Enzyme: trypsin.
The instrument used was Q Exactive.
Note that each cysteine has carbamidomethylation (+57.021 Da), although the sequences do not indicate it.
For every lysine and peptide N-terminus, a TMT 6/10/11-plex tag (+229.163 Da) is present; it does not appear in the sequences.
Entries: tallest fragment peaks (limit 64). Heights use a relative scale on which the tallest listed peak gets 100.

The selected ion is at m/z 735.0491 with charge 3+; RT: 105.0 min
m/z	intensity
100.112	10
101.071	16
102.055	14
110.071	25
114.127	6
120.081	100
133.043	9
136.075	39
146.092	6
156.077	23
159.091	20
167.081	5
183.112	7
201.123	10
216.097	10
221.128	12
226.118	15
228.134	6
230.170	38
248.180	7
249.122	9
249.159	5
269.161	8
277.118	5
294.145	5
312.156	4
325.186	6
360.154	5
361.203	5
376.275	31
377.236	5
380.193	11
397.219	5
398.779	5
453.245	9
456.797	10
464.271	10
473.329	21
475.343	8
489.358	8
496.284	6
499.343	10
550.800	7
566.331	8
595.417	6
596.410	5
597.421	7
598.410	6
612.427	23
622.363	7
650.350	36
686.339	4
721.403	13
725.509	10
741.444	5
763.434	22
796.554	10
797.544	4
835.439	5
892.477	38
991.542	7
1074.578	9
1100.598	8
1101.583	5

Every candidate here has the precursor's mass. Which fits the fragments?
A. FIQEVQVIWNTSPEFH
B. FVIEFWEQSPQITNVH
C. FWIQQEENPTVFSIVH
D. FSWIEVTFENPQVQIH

D, i.e. FSWIEVTFENPQVQIH. b and y ions with a match: 2 for A, 2 for B, 3 for C and 13 for D.

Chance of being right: 99%
Peaks accounted for: 101.071 = imm Q, 102.055 = imm E, 110.071 = imm H, 120.081 = imm F, 156.077 = y1, 159.091 = imm W, 183.112 = internal VT-H2O, 201.123 = internal VT, 221.128 = internal TF-CO, 226.118 = internal PQ, 228.134 = internal QV, 230.170 = whole tag, 249.122 = internal TF, 269.161 = y2, 277.118 = internal FE, 325.186 = internal PQV, 361.203 = y6^2+, 377.236 = b1, 380.193 = y3-NH3, 397.219 = y3, 453.245 = internal PQVQ, 464.271 = b2, 496.284 = y4, 566.331 = internal PQVQI, 650.350 = b3, 721.403 = y6, 763.434 = b4, 835.439 = y7, 892.477 = b5, 991.542 = b6, 1074.578 = b7-H2O